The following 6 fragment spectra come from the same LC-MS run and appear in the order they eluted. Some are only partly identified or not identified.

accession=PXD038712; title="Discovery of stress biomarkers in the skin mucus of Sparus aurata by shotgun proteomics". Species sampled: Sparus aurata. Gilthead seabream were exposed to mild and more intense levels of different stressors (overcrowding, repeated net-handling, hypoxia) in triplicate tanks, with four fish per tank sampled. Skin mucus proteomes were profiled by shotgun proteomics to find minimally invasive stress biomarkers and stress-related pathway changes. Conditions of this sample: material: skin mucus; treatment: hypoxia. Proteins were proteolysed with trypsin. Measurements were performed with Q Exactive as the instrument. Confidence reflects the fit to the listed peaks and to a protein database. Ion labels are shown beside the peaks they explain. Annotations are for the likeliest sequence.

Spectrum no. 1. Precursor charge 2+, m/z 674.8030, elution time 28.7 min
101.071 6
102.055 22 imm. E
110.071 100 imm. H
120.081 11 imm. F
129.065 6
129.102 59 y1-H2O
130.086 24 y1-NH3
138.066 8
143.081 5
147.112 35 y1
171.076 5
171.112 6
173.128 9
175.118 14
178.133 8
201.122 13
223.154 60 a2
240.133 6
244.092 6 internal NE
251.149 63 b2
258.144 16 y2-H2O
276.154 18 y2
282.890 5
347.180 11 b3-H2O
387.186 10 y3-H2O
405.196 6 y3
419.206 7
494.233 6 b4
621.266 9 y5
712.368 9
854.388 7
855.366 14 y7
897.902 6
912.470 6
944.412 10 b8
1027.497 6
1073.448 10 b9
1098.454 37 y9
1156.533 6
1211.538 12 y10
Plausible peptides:
#1 HLNESFTDEEK - confident, 99%
Chemical formula: C57H85N15O23 | Error: -2.1 ppm | From protein: Oxygen-dependent coproporphyrinogen-III oxidase, mitochondrial (CPOX, A0A671YYS3) | Neutral mass: 1347.591 Da

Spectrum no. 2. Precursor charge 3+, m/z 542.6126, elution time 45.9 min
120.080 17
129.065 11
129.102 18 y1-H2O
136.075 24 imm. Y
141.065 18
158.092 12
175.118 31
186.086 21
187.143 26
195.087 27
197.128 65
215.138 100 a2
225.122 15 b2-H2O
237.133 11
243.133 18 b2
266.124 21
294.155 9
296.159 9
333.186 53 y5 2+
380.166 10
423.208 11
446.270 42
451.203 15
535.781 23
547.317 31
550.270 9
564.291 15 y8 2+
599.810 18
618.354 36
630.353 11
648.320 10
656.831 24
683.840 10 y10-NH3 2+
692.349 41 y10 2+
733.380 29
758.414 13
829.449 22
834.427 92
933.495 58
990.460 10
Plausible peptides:
#1 LEQQYWLYQLNK - unlikely, 35%
#2 KMSSGRPHPGMRER - unlikely, 25%
Neutral mass: 1624.816 Da

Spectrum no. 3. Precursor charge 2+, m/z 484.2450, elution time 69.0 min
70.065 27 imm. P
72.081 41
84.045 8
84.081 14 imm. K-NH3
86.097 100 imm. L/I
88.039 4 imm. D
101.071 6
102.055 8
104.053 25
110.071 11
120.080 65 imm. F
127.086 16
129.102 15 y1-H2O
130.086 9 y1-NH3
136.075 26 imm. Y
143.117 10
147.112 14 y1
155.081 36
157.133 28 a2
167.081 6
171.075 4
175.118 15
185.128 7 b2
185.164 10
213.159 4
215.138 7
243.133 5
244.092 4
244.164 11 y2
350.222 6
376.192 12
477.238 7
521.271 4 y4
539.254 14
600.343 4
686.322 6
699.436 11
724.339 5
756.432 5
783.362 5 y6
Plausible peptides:
#1 ALFDYNPK - probable, 90%
Chemical formula: C46H66N10O13 | Error: -5.8 ppm | From protein: MAGUK p55 scaffold protein 7a (MPP7, A0A671YN75) | Neutral mass: 966.475 Da

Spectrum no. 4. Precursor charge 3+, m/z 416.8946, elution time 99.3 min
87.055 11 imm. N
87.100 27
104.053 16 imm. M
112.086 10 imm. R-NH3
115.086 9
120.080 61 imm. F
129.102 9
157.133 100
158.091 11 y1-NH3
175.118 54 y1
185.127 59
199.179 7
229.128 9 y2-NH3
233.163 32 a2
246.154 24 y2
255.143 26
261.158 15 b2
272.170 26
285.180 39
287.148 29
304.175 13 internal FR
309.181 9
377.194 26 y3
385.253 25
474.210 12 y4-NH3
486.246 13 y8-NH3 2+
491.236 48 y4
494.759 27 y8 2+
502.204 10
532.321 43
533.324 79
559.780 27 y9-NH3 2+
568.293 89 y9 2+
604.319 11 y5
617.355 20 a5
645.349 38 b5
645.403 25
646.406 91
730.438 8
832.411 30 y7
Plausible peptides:
#1 LFRPMLNMAR - confident, 99%
Chemical formula: C55H93N17O12S2 | Error: -0.9 ppm | From protein: Branched-chain-amino-acid aminotransferase (BCAT2, A0A671XD21) | Neutral mass: 1247.662 Da

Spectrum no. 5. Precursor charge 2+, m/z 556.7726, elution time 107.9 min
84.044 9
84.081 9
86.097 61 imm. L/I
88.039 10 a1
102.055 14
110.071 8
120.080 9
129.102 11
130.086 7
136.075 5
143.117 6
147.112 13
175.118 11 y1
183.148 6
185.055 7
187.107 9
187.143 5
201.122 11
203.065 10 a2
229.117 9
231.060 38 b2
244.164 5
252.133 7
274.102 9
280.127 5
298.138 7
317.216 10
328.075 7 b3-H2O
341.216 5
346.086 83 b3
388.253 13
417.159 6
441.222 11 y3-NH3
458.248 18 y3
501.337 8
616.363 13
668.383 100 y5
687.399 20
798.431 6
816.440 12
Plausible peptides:
#1 DDDVPLPWR - confident, 99%
Chemical formula: C50H73N13O16 | Error: +0.7 ppm | From protein: 3'-phosphoadenosine 5'-phosphosulfate synthase 1 (PAPSS1, A0A671WZ79) | Neutral mass: 1111.531 Da

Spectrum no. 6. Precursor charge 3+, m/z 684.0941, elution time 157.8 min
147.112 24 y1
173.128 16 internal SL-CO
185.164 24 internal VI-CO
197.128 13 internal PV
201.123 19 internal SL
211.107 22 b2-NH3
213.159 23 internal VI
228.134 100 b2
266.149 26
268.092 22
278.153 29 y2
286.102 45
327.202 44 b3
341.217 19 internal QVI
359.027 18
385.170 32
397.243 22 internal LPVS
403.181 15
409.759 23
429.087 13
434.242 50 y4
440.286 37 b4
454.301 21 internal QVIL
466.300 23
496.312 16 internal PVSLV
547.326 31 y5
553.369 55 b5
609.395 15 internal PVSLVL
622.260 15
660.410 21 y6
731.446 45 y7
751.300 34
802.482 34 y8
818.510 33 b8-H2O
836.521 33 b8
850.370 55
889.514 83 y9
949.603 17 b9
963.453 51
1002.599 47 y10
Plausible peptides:
#1 VQVILPVSLVLSAALLGVMK - confident, 99%
Chemical formula: C96H172N22O24S | Error: -1.5 ppm | From protein: Zgc:174935 (zgc:174935, A0A671WX05) | Neutral mass: 2049.260 Da
Looks chimeric with: DTSVIVEMDNSR/2 at m/z 683.32, with b4 403.181, y5 622.260, y6 751.300, y7 850.370, y8 963.453